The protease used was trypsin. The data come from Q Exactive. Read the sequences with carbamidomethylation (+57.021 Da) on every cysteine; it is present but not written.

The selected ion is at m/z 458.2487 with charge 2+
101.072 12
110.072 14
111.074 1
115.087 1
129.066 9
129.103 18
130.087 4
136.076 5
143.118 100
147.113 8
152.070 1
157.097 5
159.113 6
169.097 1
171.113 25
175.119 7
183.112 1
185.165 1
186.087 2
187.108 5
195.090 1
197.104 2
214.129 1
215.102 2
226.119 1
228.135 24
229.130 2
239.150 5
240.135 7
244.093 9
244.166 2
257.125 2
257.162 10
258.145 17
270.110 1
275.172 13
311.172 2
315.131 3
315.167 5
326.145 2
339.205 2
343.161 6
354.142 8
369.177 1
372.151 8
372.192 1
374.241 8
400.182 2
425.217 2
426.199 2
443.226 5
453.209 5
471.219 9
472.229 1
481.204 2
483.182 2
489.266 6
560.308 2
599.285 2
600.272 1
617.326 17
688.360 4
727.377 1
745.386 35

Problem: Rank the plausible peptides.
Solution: AVGAGADVQK
Estimated confidence: 99%

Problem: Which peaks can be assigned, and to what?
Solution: 147.113 y1, 275.172 y2, 374.241 y3, 489.266 y4, 560.308 y5, 617.326 y6, 688.360 y7, 745.386 y8, 171.113 b2, 228.135 b3, 129.103 y1-18, 130.087 y1-17, 257.162 y2-18, 258.145 y2-17, 727.377 y8-18, 143.118 a2, 129.066 int(GA), 157.097 int(VG), 186.087 int(GAG), 187.108 int(DV-28), 215.102 int(DV), 244.093 int(GAD), 257.125 int(GAGA), 315.131 int(AGAD), 343.161 int(DVQ), 101.072 Imm-Q